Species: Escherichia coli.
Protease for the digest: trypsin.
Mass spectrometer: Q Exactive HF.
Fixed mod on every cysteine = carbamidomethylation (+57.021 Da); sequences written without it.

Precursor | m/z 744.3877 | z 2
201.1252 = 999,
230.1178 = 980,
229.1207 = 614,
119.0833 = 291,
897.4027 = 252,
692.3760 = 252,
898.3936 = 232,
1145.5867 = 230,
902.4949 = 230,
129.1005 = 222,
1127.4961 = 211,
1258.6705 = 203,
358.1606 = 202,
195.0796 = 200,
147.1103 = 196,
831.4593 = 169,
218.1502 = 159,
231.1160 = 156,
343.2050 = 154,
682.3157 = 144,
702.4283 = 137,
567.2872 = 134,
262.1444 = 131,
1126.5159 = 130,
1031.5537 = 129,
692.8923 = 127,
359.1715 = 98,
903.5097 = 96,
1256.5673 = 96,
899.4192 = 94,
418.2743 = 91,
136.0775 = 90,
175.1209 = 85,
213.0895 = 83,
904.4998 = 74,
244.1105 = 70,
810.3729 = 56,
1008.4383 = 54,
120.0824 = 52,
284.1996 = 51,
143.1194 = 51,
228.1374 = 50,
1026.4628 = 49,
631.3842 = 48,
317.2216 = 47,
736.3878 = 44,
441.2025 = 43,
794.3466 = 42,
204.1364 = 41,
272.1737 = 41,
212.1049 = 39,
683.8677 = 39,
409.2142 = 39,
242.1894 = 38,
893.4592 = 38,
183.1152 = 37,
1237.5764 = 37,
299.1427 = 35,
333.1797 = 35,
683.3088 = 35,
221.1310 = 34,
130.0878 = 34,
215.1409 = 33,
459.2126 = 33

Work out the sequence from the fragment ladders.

The precursor at m/z 744.3877, charge 2+, has a neutral mass of 1486.761 Da.

y-ion series, C-terminus onward, starting at 19.018 (water plus a proton):
y1 147.1103: +128.0925 = K
y2 218.1502: +71.0399 = A
y3 317.2216: +99.0714 = V
y4 418.2743: +101.0527 = T
y6 631.3842: +213.1099 = perhaps G + R, or N + V (order unknown)
y7 702.4283: +71.0441 = A
y8 831.4593: +129.0310 = E
y9 902.4949: +71.0356 = A
y10 1031.5537: +129.0588 = E
y11 1145.5867: +114.0330 = N
y12 1258.6705: +113.0838 = L/I
Subtracting the last y ion from MH+: 229.10 = perhaps Q + T (order unknown)

Start at 1.007 (a proton) and follow the b series from the N-terminus:
b2 230.1178: +229.1105 = perhaps Q + T (order unknown)
b3 343.2050: +113.0872 = L/I

So far the sequence reads [229.1105]LNEAEA[213.1099]TVAK, with masses in place of the unread parts. Each L may be isoleucine.

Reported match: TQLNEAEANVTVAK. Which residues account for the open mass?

The gap of 229.1105 is TQ, calculated 229.106.
The gap of 213.1099 is NV, calculated 213.111.
Its calculated mass is 1486.763 Da, and the precursor gives 1486.761.

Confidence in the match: 0.99
Fragment annotation: y(1) = 147.1103, y(2) = 218.1502, y(3) = 317.2216, y(4) = 418.2743, y(6) = 631.3842, y(7) = 702.4283, y(8) = 831.4593, y(9) = 902.4949, y(10) = 1031.5537, y(11) = 1145.5867, y(12) = 1258.6705, b(2) = 230.1178, b(3) = 343.2050, y(1)-NH3 = 130.0878, y(2)-NH3 = 201.1252, b(2)-H2O = 212.1049, b(2)-NH3 = 213.0895, int LN = 228.1374